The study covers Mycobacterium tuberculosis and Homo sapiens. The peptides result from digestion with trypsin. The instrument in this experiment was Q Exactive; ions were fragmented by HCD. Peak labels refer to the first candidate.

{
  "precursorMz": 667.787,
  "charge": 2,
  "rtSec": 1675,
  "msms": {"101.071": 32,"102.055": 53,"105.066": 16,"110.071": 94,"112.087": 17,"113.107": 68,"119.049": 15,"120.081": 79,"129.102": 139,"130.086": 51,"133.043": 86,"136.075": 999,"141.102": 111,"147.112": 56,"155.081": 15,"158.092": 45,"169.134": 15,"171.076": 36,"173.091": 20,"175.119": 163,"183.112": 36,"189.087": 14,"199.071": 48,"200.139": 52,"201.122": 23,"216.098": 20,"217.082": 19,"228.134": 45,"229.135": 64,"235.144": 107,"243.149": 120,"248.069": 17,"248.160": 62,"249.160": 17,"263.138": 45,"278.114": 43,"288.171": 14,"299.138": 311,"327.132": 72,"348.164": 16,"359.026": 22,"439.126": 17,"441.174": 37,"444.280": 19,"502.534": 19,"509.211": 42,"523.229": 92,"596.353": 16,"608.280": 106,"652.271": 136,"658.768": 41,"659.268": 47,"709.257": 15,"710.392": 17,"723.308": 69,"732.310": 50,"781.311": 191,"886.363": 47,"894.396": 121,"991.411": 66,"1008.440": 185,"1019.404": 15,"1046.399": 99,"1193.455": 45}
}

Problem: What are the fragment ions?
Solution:
mz,ion
175.119,y1
523.229,y4
652.271,y5
781.311,y6
894.396,y7
1008.440,y8
327.132,b2
441.174,b3
158.092,y1-NH3
991.411,y8-NH3
299.138,a2
659.268,p-NH3++
189.087,int ES-CO
199.071,int ES-H2O
200.139,int NL-CO
217.082,int ES
228.134,int NL
248.069,int SC[Carbamidomethyl]
278.114,int YN
102.055,immonium E
112.087,immonium R-NH3
133.043,immonium C(cam)
136.075,immonium Y

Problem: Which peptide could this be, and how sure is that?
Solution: YYNLEESC[Carbamidomethyl]TR
Estimated confidence: near certain
Alternatives: -

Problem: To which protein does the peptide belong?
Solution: Complement C3 (C3, P01024, Homo sapiens), residues 1482 to 1491.